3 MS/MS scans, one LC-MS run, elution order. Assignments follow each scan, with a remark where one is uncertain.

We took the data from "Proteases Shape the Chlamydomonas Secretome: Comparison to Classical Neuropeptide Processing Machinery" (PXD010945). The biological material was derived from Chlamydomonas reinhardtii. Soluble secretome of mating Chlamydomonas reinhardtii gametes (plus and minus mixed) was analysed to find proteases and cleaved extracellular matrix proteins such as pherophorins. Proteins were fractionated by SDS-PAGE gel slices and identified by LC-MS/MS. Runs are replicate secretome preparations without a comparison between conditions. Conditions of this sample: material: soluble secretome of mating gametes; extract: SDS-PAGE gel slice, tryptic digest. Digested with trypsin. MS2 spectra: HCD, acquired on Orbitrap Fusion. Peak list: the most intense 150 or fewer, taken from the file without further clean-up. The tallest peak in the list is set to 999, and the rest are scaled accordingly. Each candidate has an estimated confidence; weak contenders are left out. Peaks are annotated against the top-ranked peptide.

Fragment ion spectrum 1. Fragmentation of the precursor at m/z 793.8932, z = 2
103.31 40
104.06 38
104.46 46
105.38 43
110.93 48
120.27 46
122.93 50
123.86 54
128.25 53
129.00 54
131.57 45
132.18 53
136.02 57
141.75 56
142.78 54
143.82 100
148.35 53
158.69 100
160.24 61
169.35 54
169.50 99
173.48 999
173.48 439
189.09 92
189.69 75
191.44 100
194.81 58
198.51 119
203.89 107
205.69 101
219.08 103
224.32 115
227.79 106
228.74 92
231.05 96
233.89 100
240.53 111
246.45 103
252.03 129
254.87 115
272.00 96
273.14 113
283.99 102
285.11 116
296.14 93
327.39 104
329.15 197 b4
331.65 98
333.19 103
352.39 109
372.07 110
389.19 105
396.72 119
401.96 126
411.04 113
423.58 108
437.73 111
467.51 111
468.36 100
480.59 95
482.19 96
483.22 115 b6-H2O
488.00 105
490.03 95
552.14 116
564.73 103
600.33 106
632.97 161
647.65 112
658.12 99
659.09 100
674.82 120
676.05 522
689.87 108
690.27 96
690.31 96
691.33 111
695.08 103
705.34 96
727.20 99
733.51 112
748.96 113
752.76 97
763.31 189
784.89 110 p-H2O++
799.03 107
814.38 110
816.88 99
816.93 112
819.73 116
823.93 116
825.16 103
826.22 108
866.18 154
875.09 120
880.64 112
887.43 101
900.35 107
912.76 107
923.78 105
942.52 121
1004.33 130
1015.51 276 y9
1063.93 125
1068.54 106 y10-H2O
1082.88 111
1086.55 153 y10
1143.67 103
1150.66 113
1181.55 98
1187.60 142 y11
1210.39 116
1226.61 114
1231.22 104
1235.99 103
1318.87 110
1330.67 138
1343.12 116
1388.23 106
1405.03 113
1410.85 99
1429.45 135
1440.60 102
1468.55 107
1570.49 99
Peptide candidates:
1) (+42.01)-ASAGATAPTNVQNSQK - very likely, 90%
Molecular formula: C64H107N21O26

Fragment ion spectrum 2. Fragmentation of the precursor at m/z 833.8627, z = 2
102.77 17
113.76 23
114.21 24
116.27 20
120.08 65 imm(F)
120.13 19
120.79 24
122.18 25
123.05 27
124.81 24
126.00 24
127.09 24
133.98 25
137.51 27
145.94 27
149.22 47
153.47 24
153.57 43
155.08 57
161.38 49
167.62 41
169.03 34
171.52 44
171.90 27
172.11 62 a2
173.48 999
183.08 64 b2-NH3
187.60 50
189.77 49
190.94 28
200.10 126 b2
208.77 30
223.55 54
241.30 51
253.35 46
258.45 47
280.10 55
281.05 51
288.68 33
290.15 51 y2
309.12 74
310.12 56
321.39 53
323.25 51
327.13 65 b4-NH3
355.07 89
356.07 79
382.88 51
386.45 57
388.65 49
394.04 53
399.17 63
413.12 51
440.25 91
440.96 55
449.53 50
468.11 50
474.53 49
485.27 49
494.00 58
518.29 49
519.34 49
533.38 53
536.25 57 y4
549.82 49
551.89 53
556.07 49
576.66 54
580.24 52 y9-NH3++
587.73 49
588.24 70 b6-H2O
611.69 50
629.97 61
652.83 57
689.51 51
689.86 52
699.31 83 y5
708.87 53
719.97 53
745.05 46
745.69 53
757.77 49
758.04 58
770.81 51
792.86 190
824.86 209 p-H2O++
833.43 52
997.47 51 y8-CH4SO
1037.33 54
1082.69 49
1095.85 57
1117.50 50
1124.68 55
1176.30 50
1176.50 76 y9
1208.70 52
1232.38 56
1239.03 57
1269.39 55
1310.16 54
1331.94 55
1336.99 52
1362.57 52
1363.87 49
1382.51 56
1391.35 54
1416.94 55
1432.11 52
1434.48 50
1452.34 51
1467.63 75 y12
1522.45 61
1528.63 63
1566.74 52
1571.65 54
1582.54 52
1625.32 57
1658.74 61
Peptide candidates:
1) QAGSFDFNTYM(+15.99)VDR - very likely, 90%
Molecular formula: C72H103N19O25S

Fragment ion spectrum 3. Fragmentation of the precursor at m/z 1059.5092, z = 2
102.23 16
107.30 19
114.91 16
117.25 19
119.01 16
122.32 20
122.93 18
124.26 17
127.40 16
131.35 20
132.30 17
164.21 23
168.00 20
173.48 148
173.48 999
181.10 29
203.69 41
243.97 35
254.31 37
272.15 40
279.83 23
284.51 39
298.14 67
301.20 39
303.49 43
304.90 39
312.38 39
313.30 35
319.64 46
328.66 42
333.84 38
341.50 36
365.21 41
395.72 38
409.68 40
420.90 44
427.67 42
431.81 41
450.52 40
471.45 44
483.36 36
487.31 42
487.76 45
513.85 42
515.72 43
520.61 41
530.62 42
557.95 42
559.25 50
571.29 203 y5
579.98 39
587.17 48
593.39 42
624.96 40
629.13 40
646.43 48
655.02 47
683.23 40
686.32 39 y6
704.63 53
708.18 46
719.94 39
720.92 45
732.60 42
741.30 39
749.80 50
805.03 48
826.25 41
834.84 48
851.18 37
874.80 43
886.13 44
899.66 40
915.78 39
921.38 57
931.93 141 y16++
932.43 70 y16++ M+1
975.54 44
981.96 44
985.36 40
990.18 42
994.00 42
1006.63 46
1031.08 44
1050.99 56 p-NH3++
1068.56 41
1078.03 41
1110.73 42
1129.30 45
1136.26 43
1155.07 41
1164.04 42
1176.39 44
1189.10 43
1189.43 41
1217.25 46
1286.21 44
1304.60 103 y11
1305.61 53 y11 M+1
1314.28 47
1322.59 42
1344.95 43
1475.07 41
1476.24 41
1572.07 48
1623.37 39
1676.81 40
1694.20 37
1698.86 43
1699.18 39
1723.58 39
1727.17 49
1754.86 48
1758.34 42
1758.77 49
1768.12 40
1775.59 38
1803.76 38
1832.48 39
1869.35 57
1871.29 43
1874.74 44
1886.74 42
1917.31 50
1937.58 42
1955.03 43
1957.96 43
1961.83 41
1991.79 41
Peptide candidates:
1) VGVPAENFPFC(+57.02)TIDPNNAR - toss-up, 60%
2) something unlisted - toss-up, 40%